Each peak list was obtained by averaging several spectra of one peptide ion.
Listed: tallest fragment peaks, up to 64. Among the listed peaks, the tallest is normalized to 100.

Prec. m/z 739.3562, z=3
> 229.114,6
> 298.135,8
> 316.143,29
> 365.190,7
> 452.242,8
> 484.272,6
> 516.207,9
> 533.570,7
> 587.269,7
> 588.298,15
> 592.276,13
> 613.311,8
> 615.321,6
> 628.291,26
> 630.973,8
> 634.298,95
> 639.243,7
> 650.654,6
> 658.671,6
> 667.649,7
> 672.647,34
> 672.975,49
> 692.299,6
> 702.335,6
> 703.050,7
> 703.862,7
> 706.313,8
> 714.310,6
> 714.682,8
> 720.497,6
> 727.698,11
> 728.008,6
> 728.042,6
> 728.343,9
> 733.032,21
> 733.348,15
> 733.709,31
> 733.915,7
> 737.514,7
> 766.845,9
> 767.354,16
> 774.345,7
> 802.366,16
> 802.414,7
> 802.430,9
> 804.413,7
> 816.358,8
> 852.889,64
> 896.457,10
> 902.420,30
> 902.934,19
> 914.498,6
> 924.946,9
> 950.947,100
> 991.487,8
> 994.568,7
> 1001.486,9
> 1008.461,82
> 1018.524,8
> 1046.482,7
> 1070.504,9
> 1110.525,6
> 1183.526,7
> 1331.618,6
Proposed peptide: SLDPVTAMAFHDETLPSEGAK
Conf.: almost certain, 99%
Theoretical neutral mass: 2215.0467 Da
Intensity explained: 62%
Residues the ladder does not order: S1-L2, M8-F10, D12-E13, T14-L15, P16-K21
What each peak is: 950.947 is y18++, 634.298 is y18+++, 1008.461 is y19++, 852.889 is y16++, 672.975 is y19+++ 13C, 672.647 is y19+++, 902.420 is y17++, 316.143 is b3, 902.934 is y17++ 13C, 802.366 is y15++, 767.354 is y14++ 13C, 588.298 is y6, 733.348 is precursor-H2O+++, 592.276 is y11++, 802.430 is y8, 766.845 is y14++, 613.311 is b6, 298.135 is b3-H2O, 1046.482 is y10, 229.114 is LD internal

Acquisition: Organism(s): Zea mays. Fragmented using CID.